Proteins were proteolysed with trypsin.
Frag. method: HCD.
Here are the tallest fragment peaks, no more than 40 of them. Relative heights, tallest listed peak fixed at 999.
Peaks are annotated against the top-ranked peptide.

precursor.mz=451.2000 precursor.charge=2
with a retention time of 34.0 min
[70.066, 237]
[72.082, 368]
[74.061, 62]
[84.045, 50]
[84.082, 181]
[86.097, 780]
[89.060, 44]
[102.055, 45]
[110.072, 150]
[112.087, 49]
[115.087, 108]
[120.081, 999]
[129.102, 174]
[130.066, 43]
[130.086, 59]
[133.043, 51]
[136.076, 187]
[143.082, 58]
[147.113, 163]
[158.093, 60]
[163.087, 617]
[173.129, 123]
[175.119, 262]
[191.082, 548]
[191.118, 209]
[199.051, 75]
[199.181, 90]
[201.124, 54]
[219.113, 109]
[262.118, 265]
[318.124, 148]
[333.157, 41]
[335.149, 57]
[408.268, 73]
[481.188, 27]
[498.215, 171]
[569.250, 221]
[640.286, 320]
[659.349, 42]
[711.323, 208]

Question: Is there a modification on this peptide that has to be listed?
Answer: Yes, it has carbamylation on the N-terminus and carbamidomethylation on C6.

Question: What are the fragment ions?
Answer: {"112.09": "immonium R-NH3", "115.09": "internal AA-CO", "120.08": "immonium F", "133.04": "immonium C(cam)", "136.08": "immonium Y", "143.08": "internal AA", "158.09": "y1-NH3", "163.09": "a1", "175.12": "y1", "191.08": "b1", "262.12": "b2", "318.12": "y2-NH3", "333.16": "b3", "335.15": "y2", "481.19": "y3-NH3", "498.22": "y3", "569.25": "y4", "640.29": "y5", "711.32": "y6"}

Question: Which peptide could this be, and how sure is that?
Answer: (carb)-FAAAYC(cam)R
Conf.: good